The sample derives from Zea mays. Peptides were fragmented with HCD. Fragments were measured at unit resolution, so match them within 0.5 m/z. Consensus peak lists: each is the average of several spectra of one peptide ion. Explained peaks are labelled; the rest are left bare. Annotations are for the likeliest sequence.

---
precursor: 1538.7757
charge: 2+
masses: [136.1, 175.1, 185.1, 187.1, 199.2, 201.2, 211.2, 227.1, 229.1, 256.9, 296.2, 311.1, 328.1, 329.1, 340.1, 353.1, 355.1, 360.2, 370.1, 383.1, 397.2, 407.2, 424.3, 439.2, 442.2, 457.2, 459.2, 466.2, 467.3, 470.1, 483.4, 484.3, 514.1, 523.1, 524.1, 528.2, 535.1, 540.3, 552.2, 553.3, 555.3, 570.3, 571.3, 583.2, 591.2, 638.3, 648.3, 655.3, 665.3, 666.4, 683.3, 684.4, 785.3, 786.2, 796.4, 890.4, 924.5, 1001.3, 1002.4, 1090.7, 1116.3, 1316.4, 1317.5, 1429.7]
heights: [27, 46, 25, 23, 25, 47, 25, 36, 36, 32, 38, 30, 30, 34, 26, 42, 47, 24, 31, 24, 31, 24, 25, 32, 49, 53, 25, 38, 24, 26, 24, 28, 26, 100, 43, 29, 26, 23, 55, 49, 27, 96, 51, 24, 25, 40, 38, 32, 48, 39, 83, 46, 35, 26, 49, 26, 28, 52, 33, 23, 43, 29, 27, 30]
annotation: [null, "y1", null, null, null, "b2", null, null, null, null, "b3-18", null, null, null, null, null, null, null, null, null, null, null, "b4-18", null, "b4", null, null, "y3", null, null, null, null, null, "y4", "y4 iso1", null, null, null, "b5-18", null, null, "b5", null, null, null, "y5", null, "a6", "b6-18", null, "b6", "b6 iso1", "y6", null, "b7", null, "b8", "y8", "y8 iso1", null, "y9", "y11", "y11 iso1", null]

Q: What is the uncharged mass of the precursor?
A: It is 3075.537 Da, since (m/z − 1.00728) × 2 gives that value.

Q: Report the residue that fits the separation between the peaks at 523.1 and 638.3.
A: Difference 115.2, in line with aspartate (D) (residue mass 115.0).

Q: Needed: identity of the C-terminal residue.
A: The residue is arginine (R).

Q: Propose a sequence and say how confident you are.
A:
1. ISLQQLIQPIANGATVLSLDTDFDGC(+57.02)MR 0.99